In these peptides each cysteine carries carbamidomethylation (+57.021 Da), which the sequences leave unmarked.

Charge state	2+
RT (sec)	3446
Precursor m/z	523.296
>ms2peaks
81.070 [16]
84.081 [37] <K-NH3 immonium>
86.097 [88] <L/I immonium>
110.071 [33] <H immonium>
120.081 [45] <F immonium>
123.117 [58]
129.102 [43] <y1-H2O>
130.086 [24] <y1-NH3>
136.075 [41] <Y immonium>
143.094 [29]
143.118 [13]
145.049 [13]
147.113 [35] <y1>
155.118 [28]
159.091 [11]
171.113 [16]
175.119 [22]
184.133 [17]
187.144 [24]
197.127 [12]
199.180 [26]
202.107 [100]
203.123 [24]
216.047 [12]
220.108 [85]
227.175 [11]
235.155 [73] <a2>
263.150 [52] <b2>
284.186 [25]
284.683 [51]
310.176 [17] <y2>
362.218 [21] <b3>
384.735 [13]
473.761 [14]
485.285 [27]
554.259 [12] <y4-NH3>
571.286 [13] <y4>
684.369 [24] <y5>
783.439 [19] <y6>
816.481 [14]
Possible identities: {"(+26)-VHVIFNYK": "likely"}
Precursor neutral mass: 1044.577 Da

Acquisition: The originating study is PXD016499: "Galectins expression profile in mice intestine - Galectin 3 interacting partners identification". Species sampled: Mus musculus. The sample: strain: C57BL/6; material: jejunum enterocytes. The proteins had been digested by trypsin. Fragmentation by HCD.